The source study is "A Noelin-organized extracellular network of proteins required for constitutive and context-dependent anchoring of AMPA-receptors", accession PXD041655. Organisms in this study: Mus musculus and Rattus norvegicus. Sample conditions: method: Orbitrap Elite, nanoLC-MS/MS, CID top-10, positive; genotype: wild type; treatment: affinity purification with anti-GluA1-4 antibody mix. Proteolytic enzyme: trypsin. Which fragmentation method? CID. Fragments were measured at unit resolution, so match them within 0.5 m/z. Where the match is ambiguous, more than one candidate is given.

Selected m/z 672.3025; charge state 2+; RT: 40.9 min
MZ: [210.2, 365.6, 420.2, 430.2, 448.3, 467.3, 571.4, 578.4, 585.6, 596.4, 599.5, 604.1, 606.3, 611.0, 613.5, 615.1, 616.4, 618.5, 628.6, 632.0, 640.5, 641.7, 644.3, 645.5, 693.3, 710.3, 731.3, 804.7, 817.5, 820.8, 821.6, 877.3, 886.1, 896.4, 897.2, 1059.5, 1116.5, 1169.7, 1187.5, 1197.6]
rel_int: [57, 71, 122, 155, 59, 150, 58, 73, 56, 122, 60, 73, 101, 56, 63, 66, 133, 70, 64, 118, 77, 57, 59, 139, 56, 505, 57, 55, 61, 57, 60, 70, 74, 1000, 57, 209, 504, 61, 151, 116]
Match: (+27.99)-KAGYWNEYER [low]; else K(+27.99)AGYWNEYER [very low]
These differ only in where the modification sits.
Neutral mass: 1342.590 Da
Fragment assignments for the first candidate:
210.2  b2-H2O
420.2  a4
430.2  b4-H2O
448.3  b4
467.3  y3
578.4  y4-H2O
596.4  y4
606.3  a5
616.4  b5-H2O
693.3  y5-NH3
710.3  y5
731.3  b6-NH3
877.3  b7
896.4  y6
897.2  y6 isotope
1059.5  y7
1116.5  y8
1187.5  y9